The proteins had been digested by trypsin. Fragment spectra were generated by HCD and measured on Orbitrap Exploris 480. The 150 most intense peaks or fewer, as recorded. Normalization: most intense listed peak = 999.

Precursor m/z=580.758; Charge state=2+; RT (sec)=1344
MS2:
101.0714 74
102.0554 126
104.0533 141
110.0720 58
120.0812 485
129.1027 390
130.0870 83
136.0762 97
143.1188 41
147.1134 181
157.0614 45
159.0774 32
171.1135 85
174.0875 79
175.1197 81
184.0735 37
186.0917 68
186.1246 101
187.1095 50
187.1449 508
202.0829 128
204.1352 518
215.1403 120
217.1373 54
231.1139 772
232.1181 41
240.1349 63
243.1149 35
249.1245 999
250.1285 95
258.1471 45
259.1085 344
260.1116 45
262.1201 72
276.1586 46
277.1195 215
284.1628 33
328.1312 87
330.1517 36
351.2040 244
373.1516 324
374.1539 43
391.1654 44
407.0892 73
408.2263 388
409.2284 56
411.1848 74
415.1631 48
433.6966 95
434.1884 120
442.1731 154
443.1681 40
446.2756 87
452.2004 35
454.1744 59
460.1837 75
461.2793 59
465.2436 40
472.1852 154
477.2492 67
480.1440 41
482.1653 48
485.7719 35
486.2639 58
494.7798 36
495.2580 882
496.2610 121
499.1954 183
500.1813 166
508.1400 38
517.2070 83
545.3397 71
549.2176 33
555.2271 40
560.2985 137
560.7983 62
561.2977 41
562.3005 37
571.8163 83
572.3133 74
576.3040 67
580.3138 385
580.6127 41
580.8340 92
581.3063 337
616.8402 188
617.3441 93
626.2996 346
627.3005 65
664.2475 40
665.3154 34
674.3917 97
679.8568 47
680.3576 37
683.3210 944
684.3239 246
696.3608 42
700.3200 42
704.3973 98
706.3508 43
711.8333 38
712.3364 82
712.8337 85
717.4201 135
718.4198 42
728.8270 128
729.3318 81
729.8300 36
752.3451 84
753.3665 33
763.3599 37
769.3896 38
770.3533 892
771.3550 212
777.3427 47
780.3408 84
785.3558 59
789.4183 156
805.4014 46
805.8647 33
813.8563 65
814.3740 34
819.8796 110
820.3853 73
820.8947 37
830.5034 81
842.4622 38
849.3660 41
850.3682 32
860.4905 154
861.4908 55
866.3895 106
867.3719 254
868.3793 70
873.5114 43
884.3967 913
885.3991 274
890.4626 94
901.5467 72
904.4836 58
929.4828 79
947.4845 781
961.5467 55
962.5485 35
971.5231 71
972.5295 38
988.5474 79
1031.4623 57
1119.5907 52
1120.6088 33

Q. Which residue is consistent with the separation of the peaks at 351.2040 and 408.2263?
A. Gap 57.0223: glycine (G), residue mass 57.0215.

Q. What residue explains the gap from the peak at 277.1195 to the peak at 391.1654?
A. The two peaks differ by 114.0459; this matches asparagine (N), residue mass 114.0429.

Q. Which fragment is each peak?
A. 147.1134 is y1; 204.1352 is y2; 351.2040 is y3; 408.2263 is y4; 495.2580 is y5; 626.2996 is y6; 683.3210 is y7; 770.3533 is y8; 884.3967 is y9; 1031.4623 is y10; 277.1195 is b2; 391.1654 is b3; 129.1027 is y1-H2O; 130.0870 is y1-NH3; 186.1246 is y2-H2O; 187.1095 is y2-NH3; 477.2492 is y5-H2O; 665.3154 is y7-H2O; 752.3451 is y8-H2O; 866.3895 is y9-H2O; 867.3719 is y9-NH3; 433.6966 is y9-H2O++; 434.1884 is y9-NH3++; 259.1085 is b2-H2O; 373.1516 is b3-H2O; 460.1837 is b4-H2O; 517.2070 is b5-H2O; 102.0554 is a1; 249.1245 is a2; 174.0875 is int NS-CO; 184.0735 is int NS-H2O; 202.0829 is int NS; 262.1201 is int FN; 104.0533 is imm(M); 120.0812 is imm(F); 250.1285 is a2 13C; 260.1116 is b2-H2O 13C; 374.1539 is b3-H2O 13C; 409.2284 is y4 13C; 496.2610 is y5 13C; 627.3005 is y6 13C; 684.3239 is y7 13C; 771.3550 is y8 13C; 868.3793 is y9-NH3 13C; 885.3991 is y9 13C

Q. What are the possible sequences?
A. EFNSGMSGFGK (99%)

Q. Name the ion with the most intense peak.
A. mz=249.1245; ion=a2; description=the first 2 residues (EF), charge 1+, minus CO

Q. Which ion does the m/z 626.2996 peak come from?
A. What appears at m/z 626.2996 is y6, namely the last 6 residues (MSGFGK), charge 1+.

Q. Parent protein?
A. Organic solvent tolerance protein, putative (DVU_0954, Q72DH5, Nitratidesulfovibrio vulgaris), residues 326 to 336.